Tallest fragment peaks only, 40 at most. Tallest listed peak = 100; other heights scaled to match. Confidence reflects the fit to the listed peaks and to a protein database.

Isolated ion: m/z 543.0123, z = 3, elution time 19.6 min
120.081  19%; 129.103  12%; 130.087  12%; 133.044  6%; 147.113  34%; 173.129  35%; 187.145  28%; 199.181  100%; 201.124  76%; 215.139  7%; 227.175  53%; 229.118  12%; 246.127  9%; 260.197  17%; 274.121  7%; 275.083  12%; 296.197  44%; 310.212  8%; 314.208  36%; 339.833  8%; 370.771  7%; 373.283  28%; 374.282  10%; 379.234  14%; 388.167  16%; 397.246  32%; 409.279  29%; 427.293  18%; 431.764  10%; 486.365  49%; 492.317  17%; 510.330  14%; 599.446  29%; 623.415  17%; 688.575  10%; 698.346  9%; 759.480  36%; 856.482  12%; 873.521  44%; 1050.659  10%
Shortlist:
- LLSLITLNC[+57.0215]IILLK | 99%
PTMs: carbamidomethylation on C9
Chemical formula: C76H139N17O19S
Theoretical neutral mass: 1626.0154 Da
Precursor mass error: -0.2 ppm
Matched intensity: 80%
Backbone bonds with an ion: 10 of 13
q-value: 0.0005
Observed mass: 1626.015 Da
Fragment matches: a2 (199.181); int LS (201.124); b2 (227.175); y4 (486.365); b3-H2O (296.197); y7 (873.521); b3 (314.208); y6 (759.480); int LS-CO (173.129); y1 (147.113); y5 (599.446); b4-H2O (409.279); y3^2 (187.145); y3 (373.283); b4 (427.293); b6-H2O (623.415); y2 (260.197); int LNC[+57.0215] (388.167); y1-H2O (129.103); y1-NH3 (130.087); int NC[+57.0215] (275.083); int C[+57.0215]I-CO (246.127); int C[+57.0215]I (274.121); int IT (215.139); Imm-C(cam) (133.044)

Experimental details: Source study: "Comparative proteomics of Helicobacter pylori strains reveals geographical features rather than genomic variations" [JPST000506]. Conditions of this sample: organism: Helicobacter pylori. For digestion, trypsin was used.